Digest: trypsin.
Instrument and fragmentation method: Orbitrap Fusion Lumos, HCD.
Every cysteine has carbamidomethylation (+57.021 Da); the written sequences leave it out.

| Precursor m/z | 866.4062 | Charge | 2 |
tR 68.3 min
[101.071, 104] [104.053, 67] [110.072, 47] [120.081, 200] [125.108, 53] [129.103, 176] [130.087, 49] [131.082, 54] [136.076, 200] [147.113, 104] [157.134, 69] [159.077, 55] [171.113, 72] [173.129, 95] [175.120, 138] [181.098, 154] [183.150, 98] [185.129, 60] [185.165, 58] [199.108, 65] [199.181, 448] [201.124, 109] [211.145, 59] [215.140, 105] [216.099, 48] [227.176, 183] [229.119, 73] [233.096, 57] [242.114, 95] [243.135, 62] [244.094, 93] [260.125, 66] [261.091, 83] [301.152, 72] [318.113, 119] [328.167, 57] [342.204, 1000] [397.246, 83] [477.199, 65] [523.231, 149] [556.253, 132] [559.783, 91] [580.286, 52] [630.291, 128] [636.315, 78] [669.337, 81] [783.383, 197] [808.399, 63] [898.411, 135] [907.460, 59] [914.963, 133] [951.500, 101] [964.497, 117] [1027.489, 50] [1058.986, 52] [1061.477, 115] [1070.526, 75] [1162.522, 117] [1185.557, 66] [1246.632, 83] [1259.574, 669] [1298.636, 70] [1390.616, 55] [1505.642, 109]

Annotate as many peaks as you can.
175.12 [y1 +R], 523.23 [y4 +TCS], 636.32 [y5 +I], 783.38 [y6 +F], 898.41 [y7 +D], 1061.48 [y8 +Y], 1162.52 [y9 +T], 1259.57 [y10 +P], 630.29 [y10^2+], 1390.62 [y11 +M], 1505.64 [y12 +D], 227.18 [b2 +II], 342.20 [b3 +D], 199.18 [a2], 171.11 [internal-PT-CO], 181.10 [internal-PT-H2O], 199.11 [internal-PT], 201.12 [internal-ID-CO], 215.14 [internal-IT], 229.12 [internal-ID], 477.20 [internal-PTYD], 104.05 [immonium M], 120.08 [immonium F], 136.08 [immonium Y]

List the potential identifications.
IIDMPTYDFITCSR (confidence 0.99)

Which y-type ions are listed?
y1, y4, y5, y6, y7, y8, y9, y10, y11 and y12.

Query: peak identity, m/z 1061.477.
The peak at m/z 1061.477 is assigned to y8, which represents the last 8 residues (YDFITCSR), charge 1+.

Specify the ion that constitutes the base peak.
The annotation at m/z 342.204 is b3, which stands for the first 3 residues (IID), charge 1+.

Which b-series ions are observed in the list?
b2 and b3.